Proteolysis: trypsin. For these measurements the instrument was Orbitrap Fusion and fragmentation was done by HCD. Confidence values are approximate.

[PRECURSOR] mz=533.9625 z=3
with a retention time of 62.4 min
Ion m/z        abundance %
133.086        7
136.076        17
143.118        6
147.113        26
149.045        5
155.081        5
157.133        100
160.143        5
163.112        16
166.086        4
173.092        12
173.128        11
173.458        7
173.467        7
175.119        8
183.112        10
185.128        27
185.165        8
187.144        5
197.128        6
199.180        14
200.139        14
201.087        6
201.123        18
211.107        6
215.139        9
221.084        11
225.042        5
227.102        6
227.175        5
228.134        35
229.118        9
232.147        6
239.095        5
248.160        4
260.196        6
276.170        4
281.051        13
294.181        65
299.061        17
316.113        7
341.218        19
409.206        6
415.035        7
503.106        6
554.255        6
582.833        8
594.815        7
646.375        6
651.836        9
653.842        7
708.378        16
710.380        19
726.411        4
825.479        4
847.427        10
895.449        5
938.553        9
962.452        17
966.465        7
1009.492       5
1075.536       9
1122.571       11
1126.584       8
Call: AILNLIDHSTIDFK 0.99
Modified residues: none
Molecular formula: C73H118N18O22
Calculated mass: 1598.8668 Da
Precursor error: -0.7 ppm
Explained intensity: 56%
Bond coverage: 9 of 13
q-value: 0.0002
Neutral mass: 1598.866 Da
Order taken from the database: A1-I2, H8-I11
Interpreted peaks: y1 at 147.113; y2 at 294.181; y3 at 409.206; y7 at 847.427; y8 at 962.452; y9 at 1075.536; y10^2 at 594.815; y11^2 at 651.836; y12^2 at 708.378; b2 at 185.128; y2-H2O at 276.170; a2 at 157.133; internal TI-CO at 187.144; internal TI-H2O at 197.128; internal IL-CO at 199.180; internal LN-CO at 200.139; internal ID-CO at 201.123; internal TI at 215.139; internal IL at 227.175; internal LN at 228.134; internal ID at 229.118; internal ILN at 341.218